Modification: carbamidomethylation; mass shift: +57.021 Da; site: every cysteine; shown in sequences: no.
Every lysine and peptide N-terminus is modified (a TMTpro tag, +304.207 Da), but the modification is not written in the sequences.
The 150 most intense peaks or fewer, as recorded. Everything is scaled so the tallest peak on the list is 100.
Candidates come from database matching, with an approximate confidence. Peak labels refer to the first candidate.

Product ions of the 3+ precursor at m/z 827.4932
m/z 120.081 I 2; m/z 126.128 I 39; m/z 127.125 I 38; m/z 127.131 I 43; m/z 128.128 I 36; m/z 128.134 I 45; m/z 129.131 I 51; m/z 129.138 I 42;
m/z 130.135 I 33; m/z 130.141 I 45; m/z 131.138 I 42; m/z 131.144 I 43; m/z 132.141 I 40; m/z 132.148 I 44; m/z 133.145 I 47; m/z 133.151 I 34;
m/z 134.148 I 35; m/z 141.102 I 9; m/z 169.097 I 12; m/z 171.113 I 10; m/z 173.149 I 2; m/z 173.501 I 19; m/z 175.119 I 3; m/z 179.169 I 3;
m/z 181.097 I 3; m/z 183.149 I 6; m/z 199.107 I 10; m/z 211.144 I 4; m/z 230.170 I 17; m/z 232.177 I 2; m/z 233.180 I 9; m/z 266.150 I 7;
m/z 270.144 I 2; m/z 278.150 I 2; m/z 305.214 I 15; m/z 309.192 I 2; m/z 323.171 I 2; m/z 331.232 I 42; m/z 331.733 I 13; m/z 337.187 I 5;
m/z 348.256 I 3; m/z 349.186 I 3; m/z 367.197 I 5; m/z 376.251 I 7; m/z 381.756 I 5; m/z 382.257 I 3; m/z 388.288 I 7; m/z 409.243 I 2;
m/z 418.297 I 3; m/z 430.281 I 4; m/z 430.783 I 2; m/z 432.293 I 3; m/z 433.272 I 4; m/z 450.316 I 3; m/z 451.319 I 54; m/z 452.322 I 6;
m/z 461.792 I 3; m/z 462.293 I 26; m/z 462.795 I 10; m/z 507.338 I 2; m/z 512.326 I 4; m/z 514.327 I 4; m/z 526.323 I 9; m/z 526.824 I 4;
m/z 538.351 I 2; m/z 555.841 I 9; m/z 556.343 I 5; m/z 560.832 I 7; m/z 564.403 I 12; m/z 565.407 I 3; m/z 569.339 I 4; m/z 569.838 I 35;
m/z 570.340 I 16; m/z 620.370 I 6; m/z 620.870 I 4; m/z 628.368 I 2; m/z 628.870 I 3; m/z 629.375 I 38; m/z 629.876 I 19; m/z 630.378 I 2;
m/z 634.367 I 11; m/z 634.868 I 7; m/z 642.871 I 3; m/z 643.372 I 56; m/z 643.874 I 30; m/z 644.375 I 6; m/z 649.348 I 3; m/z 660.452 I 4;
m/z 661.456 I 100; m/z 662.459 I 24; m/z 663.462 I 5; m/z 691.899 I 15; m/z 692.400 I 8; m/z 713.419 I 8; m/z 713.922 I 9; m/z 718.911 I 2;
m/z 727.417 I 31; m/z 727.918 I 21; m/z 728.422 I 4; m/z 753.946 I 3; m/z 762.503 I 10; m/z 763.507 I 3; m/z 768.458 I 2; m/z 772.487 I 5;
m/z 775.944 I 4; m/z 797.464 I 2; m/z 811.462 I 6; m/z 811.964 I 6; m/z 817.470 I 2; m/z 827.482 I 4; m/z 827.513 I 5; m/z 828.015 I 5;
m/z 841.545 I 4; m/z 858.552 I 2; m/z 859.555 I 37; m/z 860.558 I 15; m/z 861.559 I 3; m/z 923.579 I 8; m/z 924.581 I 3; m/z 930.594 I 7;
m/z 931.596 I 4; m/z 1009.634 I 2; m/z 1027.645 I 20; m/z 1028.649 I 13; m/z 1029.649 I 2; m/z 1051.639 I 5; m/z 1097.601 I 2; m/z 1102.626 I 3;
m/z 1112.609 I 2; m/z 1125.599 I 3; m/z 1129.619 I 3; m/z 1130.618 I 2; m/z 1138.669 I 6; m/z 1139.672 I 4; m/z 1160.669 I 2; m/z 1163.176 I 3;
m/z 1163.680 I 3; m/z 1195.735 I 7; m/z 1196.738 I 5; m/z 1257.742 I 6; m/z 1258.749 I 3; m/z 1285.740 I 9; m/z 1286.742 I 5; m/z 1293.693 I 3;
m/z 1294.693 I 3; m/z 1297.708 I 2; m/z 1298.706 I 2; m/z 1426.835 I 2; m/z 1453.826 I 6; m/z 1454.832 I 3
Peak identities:
- Imm-F, 120.081
- reporter ion, 126.128
- reporter ion, 127.125
- reporter ion, 127.131
- reporter ion, 128.128
- reporter ion, 128.134
- reporter ion, 129.131
- reporter ion, 129.138
- reporter ion, 130.135
- reporter ion, 130.141
- reporter ion, 131.138
- reporter ion, 131.144
- reporter ion, 132.141
- reporter ion, 132.148
- reporter ion, 133.145
- reporter ion, 133.151
- reporter ion, 134.148
- int(PA-CO), 141.102
- int(PA), 169.097
- int(PT-CO), 171.113
- int(PT-H2O), 181.097
- int(PL-CO), 183.149
- int(PT), 199.107
- int(PL), 211.144
- int(PAP), 266.150
- int(APT), 270.144
- tag ion, 305.214
- y3²⁺, 331.232
- y3²⁺+i, 331.733
- int(PAPA), 337.187
- a1, 348.256
- int(PAPT), 367.197
- b1, 376.251
- y4²⁺, 381.756
- y4²⁺+i, 382.257
- int(PTPL), 409.243
- y5²⁺, 430.281
- y5²⁺+i, 430.783
- y1, 451.319
- y1+i, 452.322
- b3²⁺, 462.293
- b3²⁺+i, 462.795
- y7²⁺, 514.327
- b4²⁺, 526.323
- b4²⁺+i, 526.824
- b5-H2O²⁺, 560.832
- y2, 564.403
- y2+i, 565.407
- b5²⁺, 569.838
- b5²⁺+i, 570.340
- b6-H2O²⁺, 634.367
- b6-H2O²⁺+i, 634.868
- b6²⁺, 643.372
- b6²⁺+i, 643.874
- b6²⁺+2i, 644.375
- y3, 661.456
- y3+i, 662.459
- y3+2i, 663.462
- b7²⁺, 691.899
- b7²⁺+i, 692.400
- b8²⁺, 727.417
- b8²⁺+i, 727.918
- b8²⁺+2i, 728.422
- y4, 762.503
- y4+i, 763.507
- b9²⁺, 775.944
- b10²⁺, 811.462
- b10²⁺+i, 811.964
- y5-H2O, 841.545
- y5, 859.555
- y5+i, 860.558
- y5+2i, 861.559
- b3, 923.579
- b3+i, 924.581
- y6, 930.594
- y6+i, 931.596
- y7-H2O, 1009.634
- y7, 1027.645
- y7+i, 1028.649
- y7+2i, 1029.649
- b4, 1051.639
- b5, 1138.669
- b5+i, 1139.672
- y9, 1195.735
- y9+i, 1196.738
- a6, 1257.742
- a6+i, 1258.749
- b6, 1285.740
- b6+i, 1286.742
- b8, 1453.826
- b8+i, 1454.832
Peptide candidates:
1. AKDQSFPAPAPTPLK, high
Matched intensity: 85% | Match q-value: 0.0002 | Organism: Rattus norvegicus | Neutral mass: 2479.458 Da

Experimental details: Source species: Rattus norvegicus. The sample: material: whole brain. Digestion protease: trypsin. Recorded with HCD fragmentation (instrument: Orbitrap Fusion).